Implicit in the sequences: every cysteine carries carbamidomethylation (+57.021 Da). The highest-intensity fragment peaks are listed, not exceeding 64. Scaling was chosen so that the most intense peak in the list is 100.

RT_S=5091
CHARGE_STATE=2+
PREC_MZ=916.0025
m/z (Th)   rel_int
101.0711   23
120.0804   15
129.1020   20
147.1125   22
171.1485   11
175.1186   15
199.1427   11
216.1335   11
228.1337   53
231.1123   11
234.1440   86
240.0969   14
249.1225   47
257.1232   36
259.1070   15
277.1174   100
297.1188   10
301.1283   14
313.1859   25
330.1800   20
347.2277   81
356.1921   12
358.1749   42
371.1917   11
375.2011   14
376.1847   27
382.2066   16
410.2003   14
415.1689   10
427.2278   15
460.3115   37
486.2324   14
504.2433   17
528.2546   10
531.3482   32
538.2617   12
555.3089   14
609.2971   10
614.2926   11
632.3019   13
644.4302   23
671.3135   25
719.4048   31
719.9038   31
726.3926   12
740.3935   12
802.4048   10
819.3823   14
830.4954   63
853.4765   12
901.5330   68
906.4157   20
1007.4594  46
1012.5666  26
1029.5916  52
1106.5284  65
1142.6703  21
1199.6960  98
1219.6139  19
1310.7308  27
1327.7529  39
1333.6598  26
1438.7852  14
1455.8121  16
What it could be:
* EFVQQGLQAGELAIISK [almost certain]
Precursor error: +0.9 ppm; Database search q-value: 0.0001; Measured neutral mass: 1829.990 Da; Order taken from the database: E1-F2, G10-E11
Annotation:
mz,ion
147.11,y1
234.14,y2
347.23,y3
460.31,y4
531.35,y5
644.43,y6
830.50,y8
901.53,y9
1029.59,y10
1142.67,y11
1199.70,y12
1327.75,y13
1455.81,y14
277.12,b2
376.18,b3
504.24,b4
632.30,b5
802.40,b7
129.10,y1-H2O
216.13,y2-H2O
1012.57,y10-NH3
1310.73,y13-NH3
1438.79,y14-NH3
719.40,y14-H2O^2+
259.11,b2-H2O
358.17,b3-H2O
486.23,b4-H2O
614.29,b5-H2O
671.31,b6-H2O
249.12,a2
228.13,internal-VQ
257.12,internal-QQ
356.19,internal-VQQ
371.19,internal-AGEL
375.20,internal-FVQ
427.23,internal-QQGL
101.07,imm(Q)
120.08,imm(F)
719.90,y14-H2O^2+ M+1
Looks chimeric with: VVNWNIVTSGLTEEDR [z=2] - y1 175.12, b2 199.14, b3 313.19, b6 726.39, y7 819.38, y8 906.42, y9 1007.46, y10 1106.53, y11 1219.61, y12 1333.66

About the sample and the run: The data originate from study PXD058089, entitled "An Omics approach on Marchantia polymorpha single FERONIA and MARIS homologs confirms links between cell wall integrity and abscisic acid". Sample species: Marchantia polymorpha. Sample conditions: run type: fraction series; material: thallus with rhizoids; pooled conditions: Tak-1, Tak-2, Mpfer-1, Mpmri-1; extract: strong cation exchange fractionation; fraction: SCX fraction 7. The digestion used trypsin. Acquisition details: instrument Q Exactive Plus, fragmentation HCD.